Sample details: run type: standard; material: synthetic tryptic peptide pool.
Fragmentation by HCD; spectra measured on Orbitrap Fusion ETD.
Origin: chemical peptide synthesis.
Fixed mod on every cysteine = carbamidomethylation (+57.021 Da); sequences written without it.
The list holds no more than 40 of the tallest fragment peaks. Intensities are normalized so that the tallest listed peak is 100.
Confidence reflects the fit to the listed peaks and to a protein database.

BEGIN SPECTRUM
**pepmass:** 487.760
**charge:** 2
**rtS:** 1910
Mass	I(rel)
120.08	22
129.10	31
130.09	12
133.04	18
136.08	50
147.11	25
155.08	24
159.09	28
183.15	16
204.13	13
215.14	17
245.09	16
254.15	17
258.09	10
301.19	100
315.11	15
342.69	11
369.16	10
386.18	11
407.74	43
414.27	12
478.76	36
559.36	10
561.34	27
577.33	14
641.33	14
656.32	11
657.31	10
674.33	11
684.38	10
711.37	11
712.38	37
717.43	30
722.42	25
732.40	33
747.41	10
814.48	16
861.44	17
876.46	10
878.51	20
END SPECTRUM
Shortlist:
1. CPGVFLPGK (almost certain)
Modifications: only the fixed ones; Calculated mass: 973.5055 Da; Matched intensity: 55%; Measured neutral mass: 973.505 Da; Termini: one end was not made by the enzyme
Assigned peaks:
ion	m/z
y1+	147.11
y2+	204.13
y3+	301.19
y4+	414.27
y5+	561.34
y7+	717.43
y8+	814.48
y8++	407.74
b2+	258.09
b3+	315.11
b6+	674.33
y1-H2O+	129.10
y1-NH3+	130.09
b6-H2O+	656.32
a1+	133.04
parent-H2O++	478.76
internal-PG	155.08
internal-PGV	254.15
imm. F	120.08